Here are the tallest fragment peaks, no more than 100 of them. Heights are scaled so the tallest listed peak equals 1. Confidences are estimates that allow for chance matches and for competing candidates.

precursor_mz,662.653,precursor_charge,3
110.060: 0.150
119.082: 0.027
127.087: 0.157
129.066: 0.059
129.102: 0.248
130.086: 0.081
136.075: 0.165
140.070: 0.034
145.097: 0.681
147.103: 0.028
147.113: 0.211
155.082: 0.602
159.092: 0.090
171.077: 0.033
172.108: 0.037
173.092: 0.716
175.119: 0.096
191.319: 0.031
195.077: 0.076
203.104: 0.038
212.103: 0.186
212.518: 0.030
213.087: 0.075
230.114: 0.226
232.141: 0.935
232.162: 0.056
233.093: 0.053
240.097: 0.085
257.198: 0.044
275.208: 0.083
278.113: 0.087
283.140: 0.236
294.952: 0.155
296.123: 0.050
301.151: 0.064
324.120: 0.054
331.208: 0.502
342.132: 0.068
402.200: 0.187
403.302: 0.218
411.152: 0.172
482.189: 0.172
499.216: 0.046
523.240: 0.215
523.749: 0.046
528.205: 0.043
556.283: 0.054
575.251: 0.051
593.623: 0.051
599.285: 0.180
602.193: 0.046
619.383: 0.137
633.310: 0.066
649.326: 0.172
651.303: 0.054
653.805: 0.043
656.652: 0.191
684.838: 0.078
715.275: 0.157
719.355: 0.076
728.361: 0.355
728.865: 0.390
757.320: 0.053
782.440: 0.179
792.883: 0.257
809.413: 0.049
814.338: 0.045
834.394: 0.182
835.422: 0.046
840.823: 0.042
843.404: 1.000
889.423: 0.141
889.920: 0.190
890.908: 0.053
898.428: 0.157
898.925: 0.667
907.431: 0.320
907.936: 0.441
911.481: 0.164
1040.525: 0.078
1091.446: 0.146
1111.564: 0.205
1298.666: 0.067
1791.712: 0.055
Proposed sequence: ATQTESAWAEEYSEKKK
Estimated confidence: secure, 99%
Mods: none | Matched intensity: 64% | Protein: Protein FAM117B (FAM117B, Q6P1L5) | Order not fixed by the main ion series: A1-T2, S13-E14
Interpreted peaks:
m/z 129.102: y1-H2O
m/z 130.086: y1-NH3
m/z 136.075: imm Y
m/z 145.097: a2
m/z 147.113: y1
m/z 155.082: b2-H2O
m/z 159.092: imm W
m/z 173.092: b2
m/z 212.103: int(TQ-H2O)
m/z 230.114: int(TQ)
m/z 257.198: y2-H2O
m/z 275.208: y2
m/z 283.140: b3-H2O
m/z 301.151: b3
m/z 402.200: b4
m/z 403.302: y3
m/z 556.283: y9++
m/z 619.383: y5
m/z 649.326: y10++
m/z 656.652: parent-H2O+++
m/z 684.838: y11++
m/z 719.355: y12-H2O++
m/z 728.361: y12++
m/z 728.865: y12++ M+1
m/z 782.440: y6
m/z 792.883: y13++
m/z 834.394: y14-H2O++
m/z 843.404: y14++
m/z 898.428: y15-H2O++
m/z 898.925: y15-NH3++
m/z 907.431: y15++
m/z 907.936: y15++ M+1
m/z 911.481: y7
m/z 1040.525: y8
m/z 1111.564: y9

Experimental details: Organism(s): Homo sapiens. Digest: trypsin. Fragmentation method: HCD.